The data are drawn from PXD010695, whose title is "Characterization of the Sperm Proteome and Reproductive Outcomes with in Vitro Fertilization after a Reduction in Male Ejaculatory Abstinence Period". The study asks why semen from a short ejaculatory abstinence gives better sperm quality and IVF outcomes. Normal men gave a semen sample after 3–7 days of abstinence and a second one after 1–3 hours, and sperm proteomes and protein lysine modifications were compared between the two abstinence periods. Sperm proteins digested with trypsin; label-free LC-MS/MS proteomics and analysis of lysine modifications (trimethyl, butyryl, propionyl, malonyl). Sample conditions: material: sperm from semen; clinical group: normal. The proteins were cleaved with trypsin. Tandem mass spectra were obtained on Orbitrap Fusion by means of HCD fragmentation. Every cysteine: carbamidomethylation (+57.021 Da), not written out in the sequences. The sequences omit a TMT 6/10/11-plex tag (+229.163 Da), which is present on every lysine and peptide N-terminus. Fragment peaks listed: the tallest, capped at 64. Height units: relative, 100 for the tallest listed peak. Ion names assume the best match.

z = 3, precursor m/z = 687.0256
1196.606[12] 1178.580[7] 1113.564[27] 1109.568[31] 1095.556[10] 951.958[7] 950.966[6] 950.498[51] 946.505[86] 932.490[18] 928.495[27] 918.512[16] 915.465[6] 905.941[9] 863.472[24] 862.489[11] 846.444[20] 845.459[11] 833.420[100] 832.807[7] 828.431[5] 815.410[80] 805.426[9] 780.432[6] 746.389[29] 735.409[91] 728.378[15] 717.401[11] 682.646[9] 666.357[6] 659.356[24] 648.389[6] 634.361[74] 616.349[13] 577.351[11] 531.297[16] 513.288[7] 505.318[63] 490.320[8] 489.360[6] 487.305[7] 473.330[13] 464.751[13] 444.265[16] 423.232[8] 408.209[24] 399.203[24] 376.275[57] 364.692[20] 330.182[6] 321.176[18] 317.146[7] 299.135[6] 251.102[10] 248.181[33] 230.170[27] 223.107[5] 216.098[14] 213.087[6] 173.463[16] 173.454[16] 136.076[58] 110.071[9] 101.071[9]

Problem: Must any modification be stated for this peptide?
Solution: No, none.

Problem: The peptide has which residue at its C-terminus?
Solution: Residue: lysine (K).

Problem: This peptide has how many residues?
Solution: 14 residues in total.

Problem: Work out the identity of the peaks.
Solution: y1 +K (376.275) | y2 +E (505.318) | y3 +E (634.361) | y4 +T (735.409) | y5 +Q (863.472) | y6 +S (950.498) | y7 +Y (1113.564) | b2 +DV (444.265) | b3 +S (531.297) | b4 +Q (659.356) | b5 +S (746.389) | b6 +S (833.420) | b7 +I (946.505) | b8 +Y (1109.568) | b9 +S (1196.606) | y2-H2O (487.305) | y3-H2O (616.349) | y4-H2O (717.401) | y5-H2O (845.459) | y5-NH3 (846.444) | y5-H2O^2 (423.232) | y6-H2O (932.490) | y7-H2O (1095.556) | b3-H2O (513.288) | b5-H2O (728.378) | b6-H2O (815.410) | b7-H2O (928.495) | b9-H2O (1178.580) | a6 (805.426) | a7 (918.512) | int(SQ) (216.098) | int(YS-CO) (223.107) | int(YS) (251.102) | int(SQT-H2O) (299.135) | int(SQT) (317.146) | Q immonium (101.071) | Y immonium (136.076) | whole tag (230.170)

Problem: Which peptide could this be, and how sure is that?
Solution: DVSQSSIYSQTEEK
ID confidence: secure, 99%

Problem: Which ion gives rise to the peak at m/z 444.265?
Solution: You are looking at b2 at m/z 444.265, which corresponds to the first 2 residues (DV), charge 1+.

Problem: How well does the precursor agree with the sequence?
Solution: The error is +1.3 ppm relative to the theoretical m/z of 687.0247.

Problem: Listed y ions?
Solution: y1, y2, y3, y4, y5, y6 and y7.

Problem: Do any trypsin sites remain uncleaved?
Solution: None were missed.